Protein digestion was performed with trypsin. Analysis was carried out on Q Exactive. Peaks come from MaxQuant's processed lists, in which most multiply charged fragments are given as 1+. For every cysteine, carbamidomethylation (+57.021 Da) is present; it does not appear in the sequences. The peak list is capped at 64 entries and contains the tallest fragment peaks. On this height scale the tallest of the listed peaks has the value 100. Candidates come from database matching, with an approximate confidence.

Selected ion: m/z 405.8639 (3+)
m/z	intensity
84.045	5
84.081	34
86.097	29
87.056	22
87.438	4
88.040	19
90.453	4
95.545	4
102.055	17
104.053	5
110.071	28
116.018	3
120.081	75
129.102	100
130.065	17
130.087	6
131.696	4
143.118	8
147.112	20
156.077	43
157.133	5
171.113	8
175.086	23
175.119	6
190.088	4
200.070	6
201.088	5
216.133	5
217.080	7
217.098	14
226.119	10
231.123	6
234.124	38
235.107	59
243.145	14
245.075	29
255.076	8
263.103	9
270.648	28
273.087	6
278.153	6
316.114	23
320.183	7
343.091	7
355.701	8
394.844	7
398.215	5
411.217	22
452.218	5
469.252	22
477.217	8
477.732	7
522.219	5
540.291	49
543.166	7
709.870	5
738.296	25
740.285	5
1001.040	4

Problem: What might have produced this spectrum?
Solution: NFDEAVAANKH
Posterior probability: 99%

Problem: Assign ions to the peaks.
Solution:
120.081 → imm F
540.291 → y5
156.077 → y1
234.124 → a2
84.081 → imm K-NH3
270.648 → y5^2+
110.071 → imm H
316.114 → internal DEA
87.056 → a1
411.217 → y8-H2O^2+
469.252 → y4
88.040 → imm D
102.055 → imm E
355.701 → y7^2+
477.732 → y9^2+
320.183 → y6^2+
84.045 → imm E-H2O
398.215 → y3

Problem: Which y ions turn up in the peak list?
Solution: y1, y3, y4, y5, y6, y7 and y9.

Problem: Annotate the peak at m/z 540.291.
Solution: Ion y5 is the peak at m/z 540.291: the last 5 residues (AANKH), charge 1+.

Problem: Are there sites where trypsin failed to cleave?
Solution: 1 (after K10).